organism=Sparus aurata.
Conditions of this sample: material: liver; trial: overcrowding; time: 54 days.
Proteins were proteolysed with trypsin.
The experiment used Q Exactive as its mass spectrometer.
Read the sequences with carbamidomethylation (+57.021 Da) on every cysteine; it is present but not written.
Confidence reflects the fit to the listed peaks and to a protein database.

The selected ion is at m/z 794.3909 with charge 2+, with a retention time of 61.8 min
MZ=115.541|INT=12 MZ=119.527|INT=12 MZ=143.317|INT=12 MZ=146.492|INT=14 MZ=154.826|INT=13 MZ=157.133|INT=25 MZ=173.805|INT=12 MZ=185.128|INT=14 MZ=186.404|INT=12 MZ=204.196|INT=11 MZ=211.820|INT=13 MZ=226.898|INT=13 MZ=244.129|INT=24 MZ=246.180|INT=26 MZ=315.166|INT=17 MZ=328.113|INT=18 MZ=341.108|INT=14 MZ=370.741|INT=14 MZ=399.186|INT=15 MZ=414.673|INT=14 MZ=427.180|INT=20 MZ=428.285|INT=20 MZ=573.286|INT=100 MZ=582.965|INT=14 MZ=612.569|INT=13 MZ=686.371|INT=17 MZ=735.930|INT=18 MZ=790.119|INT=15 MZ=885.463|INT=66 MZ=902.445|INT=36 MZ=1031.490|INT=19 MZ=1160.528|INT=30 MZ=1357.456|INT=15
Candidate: LASGVEESEIPDDVK, 99%
Calculated monoisotopic mass: 1586.7675 Da
Precursor mass error: -0.2 ppm
Intensity explained: 50%
Backbone bonds with an ion: 7 of 14
Source protein: non-specific serine/threonine protein kinase (oxsr1, A0A671YA20)
Protein positions: 511-525
Taxon: Sparus aurata
Observed mass: 1586.767 Da
Residues the ladder does not order: L1-A2, S3-V5, S8-E9, P11-D13, V14-K15
Peak assignments: 573.286 y5 | 902.445 y8 | 1160.528 y10 | 246.180 y2 | 157.133 a2 | 244.129 internal SGV | 427.180 internal PDDV | 1031.490 y9 | 328.113 internal PDD | 315.166 internal ASGV | 686.371 y6 | 185.128 b2